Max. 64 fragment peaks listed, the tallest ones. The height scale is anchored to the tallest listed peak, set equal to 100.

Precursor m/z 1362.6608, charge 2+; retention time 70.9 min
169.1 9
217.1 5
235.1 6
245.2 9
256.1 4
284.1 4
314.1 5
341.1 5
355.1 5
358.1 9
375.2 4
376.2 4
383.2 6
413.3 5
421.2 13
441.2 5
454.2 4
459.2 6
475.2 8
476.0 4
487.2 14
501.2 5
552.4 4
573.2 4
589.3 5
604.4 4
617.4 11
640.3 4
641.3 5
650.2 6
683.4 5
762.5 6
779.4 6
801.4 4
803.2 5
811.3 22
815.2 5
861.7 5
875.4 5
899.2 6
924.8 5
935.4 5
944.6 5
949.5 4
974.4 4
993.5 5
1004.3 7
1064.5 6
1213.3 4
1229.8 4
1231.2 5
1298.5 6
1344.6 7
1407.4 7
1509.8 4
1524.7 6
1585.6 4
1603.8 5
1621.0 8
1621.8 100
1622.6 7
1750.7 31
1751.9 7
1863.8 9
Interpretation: YAGEPVPFIEPPESFEFYAQQLR[+10.0083]
Probability: 90%
Chemical formula: C123[13C]6H180N24[15N]4O37; Calculated monoisotopic mass: 2723.3147 Da; Precursor error: -2.8 ppm; Intensity explained: 49%; Bonds covered: 10 of 22; From protein: Leucine-rich PPR motif-containing protein, mitochondrial (LRPPRC, P42704)
Peak labels:
y13 1621.8
y14 1750.7
y13++ 811.3
b4 421.2
b6 617.4
y15 1863.8
y13 isotope 1622.6
y14 isotope 1751.9
y12 1524.7
y10 1298.5
y8 1064.5
b2 235.1
y13-H2O 1603.8
b2-H2O 217.1
y7 935.4
a6 589.3
b9 974.4

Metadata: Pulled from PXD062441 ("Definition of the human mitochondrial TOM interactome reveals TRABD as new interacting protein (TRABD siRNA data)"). This sample is of Homo sapiens origin. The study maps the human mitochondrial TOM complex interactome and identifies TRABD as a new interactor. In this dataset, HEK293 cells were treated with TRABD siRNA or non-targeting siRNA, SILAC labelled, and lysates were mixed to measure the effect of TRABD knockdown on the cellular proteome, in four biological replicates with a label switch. The sample: strain: HEK293 Flp-In T-REx; material: whole cell lysate; medium: SILAC DMEM high glucose with 10% dialyzed FBS; time: 72 h after siRNA transfection; silac mix: TRABD siRNA versus non-targeting siRNA. Enzymatic digestion was performed using trypsin. Which instrument and fragmentation? Orbitrap Ascend and HCD. Fragment tolerance: 0.5 m/z.